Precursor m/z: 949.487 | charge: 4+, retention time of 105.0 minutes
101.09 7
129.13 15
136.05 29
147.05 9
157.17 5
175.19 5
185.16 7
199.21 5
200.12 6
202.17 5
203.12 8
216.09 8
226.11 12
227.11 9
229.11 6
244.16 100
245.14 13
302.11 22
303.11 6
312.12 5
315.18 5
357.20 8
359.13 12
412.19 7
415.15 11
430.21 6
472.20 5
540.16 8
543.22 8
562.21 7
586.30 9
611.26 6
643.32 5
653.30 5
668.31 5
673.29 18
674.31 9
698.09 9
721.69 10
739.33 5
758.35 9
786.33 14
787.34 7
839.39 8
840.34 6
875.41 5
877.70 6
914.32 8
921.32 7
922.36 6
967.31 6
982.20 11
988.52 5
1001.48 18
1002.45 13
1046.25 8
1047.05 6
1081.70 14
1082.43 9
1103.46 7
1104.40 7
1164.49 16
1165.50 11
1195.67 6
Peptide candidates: {"SDVLFNFNK[Carbamidomethyl]STLKPEGQQALDQLYSQLSNLDPK": "35%", "SDVLFNFNKSTLK[Carbamidomethyl]PEGQQALDQLYSQLSNLDPK": "30%"}
The doubt is over which residue is modified.
Assignments under the best match: y1-H2O+ (129.13) | Imm-Y (136.05) | y1+ (147.05) | b2+ (203.12) | y2-H2O+ (226.11) | y2+ (244.16) | b3+ (302.11) | y3+ (359.13) | b4+ (415.15) | y4+ (472.20) | b5+ (562.21) | y5+ (586.30) | y6+ (673.29) | y6+ 13C (674.31) | b19+++ (721.69) | y7+ (786.33) | y7+ 13C (787.34) | y8+ (914.32) | b17++ (982.20) | y9+ (1001.48) | y9+ 13C (1002.45) | b19++ (1081.70) | y10+ (1164.49) | y10+ 13C (1165.50) | b21++ (1195.67)

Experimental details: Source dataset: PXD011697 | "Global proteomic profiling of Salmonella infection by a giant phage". Organism(s): Salmonella phage SPN3US. Recorded for this sample: material: cells; medium: M9CA medium with glucose. Protease used: trypsin. Measurements were performed with Orbitrap Fusion Lumos as the instrument. Fragment masses are of low resolution, good to about 0.5 m/z.